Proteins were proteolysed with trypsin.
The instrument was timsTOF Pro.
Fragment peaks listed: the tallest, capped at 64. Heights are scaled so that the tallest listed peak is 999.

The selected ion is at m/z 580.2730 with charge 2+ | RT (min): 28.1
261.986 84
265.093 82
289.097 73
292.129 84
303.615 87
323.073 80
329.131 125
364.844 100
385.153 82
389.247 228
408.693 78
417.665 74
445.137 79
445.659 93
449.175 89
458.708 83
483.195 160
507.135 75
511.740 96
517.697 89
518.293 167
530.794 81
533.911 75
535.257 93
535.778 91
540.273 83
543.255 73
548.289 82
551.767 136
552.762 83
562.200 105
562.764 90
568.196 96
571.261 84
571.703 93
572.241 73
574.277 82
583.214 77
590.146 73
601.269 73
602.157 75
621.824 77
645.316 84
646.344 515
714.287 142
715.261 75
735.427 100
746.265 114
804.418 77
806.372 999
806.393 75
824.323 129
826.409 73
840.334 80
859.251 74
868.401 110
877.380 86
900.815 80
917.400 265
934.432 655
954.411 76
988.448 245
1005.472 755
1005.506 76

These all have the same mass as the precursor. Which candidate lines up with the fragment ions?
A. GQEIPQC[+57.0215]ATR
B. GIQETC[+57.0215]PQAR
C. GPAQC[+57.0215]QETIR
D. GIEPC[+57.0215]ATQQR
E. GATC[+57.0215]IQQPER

C, i.e. GPAQC[+57.0215]QETIR. Series b and y, matched ions: 1 for A, 1 for B, 7 for C, 1 for D and 1 for E.

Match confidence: 0.99
Ions assigned: y3 (389.247); y7-H2O²⁺ (458.708); y4 (518.293); y9-NH3²⁺ (543.255); y9²⁺ (551.767); prec-H2O²⁺ (571.261); y5 (646.344); y6 (806.372); y7-NH3 (917.400); y7 (934.432); y8-NH3 (988.448); y8 (1005.472)